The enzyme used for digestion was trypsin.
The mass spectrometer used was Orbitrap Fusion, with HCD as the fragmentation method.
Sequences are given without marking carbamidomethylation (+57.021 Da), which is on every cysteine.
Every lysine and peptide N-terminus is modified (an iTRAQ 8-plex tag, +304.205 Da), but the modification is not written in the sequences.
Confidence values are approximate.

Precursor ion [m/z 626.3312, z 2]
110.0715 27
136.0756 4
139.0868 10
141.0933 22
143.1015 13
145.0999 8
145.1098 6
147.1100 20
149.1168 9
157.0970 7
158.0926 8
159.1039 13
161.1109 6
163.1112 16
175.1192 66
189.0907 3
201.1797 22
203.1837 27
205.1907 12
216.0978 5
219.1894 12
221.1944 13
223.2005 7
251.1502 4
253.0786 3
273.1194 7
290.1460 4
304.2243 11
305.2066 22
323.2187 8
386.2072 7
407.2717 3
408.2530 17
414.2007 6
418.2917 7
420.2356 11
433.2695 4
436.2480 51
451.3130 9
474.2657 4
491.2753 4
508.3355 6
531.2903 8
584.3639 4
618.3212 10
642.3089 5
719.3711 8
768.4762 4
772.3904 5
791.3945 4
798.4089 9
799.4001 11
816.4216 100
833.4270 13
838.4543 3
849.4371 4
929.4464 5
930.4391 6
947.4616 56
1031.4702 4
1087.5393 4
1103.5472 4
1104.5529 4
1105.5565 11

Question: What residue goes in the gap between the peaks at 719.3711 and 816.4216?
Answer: A gap of 97.0505 fits proline (P), residue mass 97.0528.

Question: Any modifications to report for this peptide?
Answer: No modifications to list.

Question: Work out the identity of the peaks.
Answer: 158.0926 y1-NH3, 175.1192 y1, 216.0978 internal-SGA, 273.1194 y2-NH3, 290.1460 y2, 386.2072 y3-NH3, 408.2530 a1, 414.2007 internal-PTSGA, 436.2480 b1, 474.2657 y4, 531.2903 y5, 618.3212 y6, 719.3711 y7, 798.4089 y8-H2O, 799.4001 y8-NH3, 816.4216 y8, 849.4371 b6

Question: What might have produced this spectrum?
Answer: MPTSGALDR
Estimated confidence: very strong, 99%

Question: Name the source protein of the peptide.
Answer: Phosphoglucomutase-1 (A0A480K2R3), residues 363 to 371 (other genes whose proteins hold it: 21).

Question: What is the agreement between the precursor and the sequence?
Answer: Computed m/z 626.3371, giving -9.4 ppm error.

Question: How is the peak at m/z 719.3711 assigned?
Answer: For m/z 719.3711, the assignment is y7: the last 7 residues (TSGALDR), charge 1+.